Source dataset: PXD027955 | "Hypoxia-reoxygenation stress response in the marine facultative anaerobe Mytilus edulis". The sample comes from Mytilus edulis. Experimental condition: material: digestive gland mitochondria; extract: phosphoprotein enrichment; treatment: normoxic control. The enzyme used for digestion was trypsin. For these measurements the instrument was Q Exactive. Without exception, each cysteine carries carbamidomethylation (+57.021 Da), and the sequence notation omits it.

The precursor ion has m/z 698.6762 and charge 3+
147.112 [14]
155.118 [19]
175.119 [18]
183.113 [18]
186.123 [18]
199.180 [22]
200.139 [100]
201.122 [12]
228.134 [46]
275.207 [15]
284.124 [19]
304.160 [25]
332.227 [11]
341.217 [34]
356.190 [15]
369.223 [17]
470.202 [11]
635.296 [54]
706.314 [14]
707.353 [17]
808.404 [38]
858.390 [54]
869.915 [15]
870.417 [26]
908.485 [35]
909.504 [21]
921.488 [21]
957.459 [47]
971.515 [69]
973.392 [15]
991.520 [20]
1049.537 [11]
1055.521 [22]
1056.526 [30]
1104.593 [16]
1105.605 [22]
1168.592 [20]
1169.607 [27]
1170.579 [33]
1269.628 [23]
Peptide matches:
  NLQPGEWGYQITSTEDKK | 0.99
Modifications: none
Molecular formula: C92H140N24O32
Error: +0.1 ppm
Intensity explained: 35%
Protein: TGM1 (MEDL_25319, A0A8S3RWN7)
Residues: 87-104
Taxon: Mytilus edulis
Observed mass: 2093.007 Da
Order not shown by the fragments: N1-L2, P4-W7, G8-Y9, S13-D16
Identified fragments:
147.112	y1
200.139	a2
228.134	b2
275.207	y2
284.124	internal PGE
356.190	b3
470.202	internal PGEW
707.353	y6
808.404	y7
869.915	y15++
870.417	y15++ 13C
921.488	y8
1049.537	y9
1269.628	y11